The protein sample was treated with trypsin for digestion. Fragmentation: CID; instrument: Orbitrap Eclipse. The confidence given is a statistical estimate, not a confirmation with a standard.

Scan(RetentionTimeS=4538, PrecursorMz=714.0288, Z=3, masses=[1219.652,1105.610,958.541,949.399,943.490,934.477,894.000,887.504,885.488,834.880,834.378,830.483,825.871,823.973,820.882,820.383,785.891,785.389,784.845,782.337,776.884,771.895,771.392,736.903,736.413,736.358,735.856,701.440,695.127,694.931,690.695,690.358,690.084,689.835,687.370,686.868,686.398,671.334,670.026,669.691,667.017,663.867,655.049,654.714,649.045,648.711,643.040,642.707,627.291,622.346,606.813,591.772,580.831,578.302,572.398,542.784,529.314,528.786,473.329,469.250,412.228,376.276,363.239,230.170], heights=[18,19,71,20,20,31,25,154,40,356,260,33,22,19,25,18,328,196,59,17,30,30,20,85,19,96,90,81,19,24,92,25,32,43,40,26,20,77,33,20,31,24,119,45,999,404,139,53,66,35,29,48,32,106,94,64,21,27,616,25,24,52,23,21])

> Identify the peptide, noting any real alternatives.
(+229.16)-S(+79.97)K(+229.16)S(+79.97)NFAGEEVPK(+229.16), almost certain, 99%

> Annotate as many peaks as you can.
{"230.17": "whole tag", "376.28": "y1", "412.23": "b3-98(2+)", "469.25": "b4-98(2+)", "473.33": "y2", "542.78": "b5-98(2+)", "572.40": "y3", "578.30": "b6-98(2+)", "591.77": "b5(2+)", "606.81": "b7-98(2+)", "627.29": "b6(2+)", "671.33": "b8-98(2+)", "701.44": "y4", "735.86": "b9-98(2+)", "736.36": "b9-98(2+)+i", "736.41": "b2-18", "784.85": "b9(2+)", "785.39": "b10-98(2+)", "785.89": "b10-98(2+)+i", "825.87": "b10-17(2+)", "830.48": "y5", "834.38": "b10(2+)", "834.88": "b10(2+)+i", "887.50": "y6", "958.54": "y7", "1105.61": "y8", "1219.65": "y9"}